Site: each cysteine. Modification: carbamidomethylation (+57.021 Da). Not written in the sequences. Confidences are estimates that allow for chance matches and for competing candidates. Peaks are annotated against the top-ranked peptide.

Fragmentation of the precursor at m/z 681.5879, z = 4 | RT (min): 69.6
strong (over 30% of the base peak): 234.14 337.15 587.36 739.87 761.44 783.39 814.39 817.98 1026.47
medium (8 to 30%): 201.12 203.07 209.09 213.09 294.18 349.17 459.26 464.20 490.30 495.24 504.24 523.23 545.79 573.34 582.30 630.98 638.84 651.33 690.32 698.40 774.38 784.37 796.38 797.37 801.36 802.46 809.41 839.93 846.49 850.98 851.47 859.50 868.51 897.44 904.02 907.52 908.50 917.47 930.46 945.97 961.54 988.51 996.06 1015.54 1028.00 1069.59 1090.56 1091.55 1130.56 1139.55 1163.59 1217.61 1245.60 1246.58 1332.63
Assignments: 234.14 y2 | 349.17 y3 | 464.20 y4 | 1163.59 y10 | 582.30 y10(2+) | 638.84 y11(2+) | 739.87 y13(2+) | 783.39 y14(2+) | 839.93 y15(2+) | 897.44 y16(2+) | 945.97 y17(2+) | 630.98 y17(3+) | 1091.55 y19(2+) | 774.38 y14-H2O(2+) | 209.09 b2-H2O | 337.15 b3-H2O | 523.23 b4-H2O | 651.33 b5-H2O | 814.39 b6-H2O | 1026.47 b8-H2O | 1139.55 b9-H2O | 201.12 internal IS | 203.07 internal SD | 213.09 internal PD | 504.24 internal KYPD
Candidate: EPQWKYPDISDSISTERILDDSK as its M+1 isotope
Chance of being right: 90%
PTMs: none; Calculated mass: 2721.3134 Da; Bond coverage: 11 of 22; Precursor neutral mass: 2722.322 Da (M+1 peak)

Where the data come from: Organism of origin: Homo sapiens. Experimental condition: strain: U2OS; treatment: untreated; time: 0 h; extract: His10-SUMO-2 conjugate purification (denaturing). The digestion used trypsin. Spectra were acquired by HCD fragmentation.